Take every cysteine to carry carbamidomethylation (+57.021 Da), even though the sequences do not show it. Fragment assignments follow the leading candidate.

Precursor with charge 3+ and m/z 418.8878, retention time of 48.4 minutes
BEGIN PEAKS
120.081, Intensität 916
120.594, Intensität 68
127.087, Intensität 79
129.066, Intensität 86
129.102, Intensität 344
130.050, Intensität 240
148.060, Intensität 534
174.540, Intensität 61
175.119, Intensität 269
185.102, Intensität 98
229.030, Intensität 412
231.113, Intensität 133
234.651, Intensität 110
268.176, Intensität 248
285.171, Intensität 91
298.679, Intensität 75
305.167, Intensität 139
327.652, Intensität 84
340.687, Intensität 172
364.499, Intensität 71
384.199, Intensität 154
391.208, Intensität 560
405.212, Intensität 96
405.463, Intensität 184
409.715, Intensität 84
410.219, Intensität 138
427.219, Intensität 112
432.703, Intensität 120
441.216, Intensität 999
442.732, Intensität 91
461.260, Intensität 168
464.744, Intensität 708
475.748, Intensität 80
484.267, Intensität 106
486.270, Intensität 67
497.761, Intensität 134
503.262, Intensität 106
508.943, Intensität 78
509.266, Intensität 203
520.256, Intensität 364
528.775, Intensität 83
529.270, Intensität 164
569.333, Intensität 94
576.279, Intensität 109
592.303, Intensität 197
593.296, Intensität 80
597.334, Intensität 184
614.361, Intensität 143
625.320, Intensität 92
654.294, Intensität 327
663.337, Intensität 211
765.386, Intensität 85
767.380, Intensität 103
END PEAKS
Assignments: 148.06 is y1 | 654.29 is b5 | 327.65 is b5^2 | 767.38 is b6 | 384.20 is b6^2 | 441.22 is b7^2 | 497.76 is b8^2 | 130.05 is y1-H2O | 432.70 is b7-NH3^2
Best candidate: KVCEHLNLLE
Confidence: 99%
Mods: only the fixed ones; Formula: C54H91N15O17S; Calculated mass: 1253.6438 Da; Intensity explained: 25%; Bonds covered: 5 of 9; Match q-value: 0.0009

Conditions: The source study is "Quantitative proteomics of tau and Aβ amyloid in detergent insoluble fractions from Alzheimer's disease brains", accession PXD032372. The sample is from Homo sapiens. Sample details: material: frontal cortex; clinical group: Alzheimer's disease. The proteins had been digested by Lys-N. The mass spectrometer used was Orbitrap Eclipse, with HCD as the fragmentation method.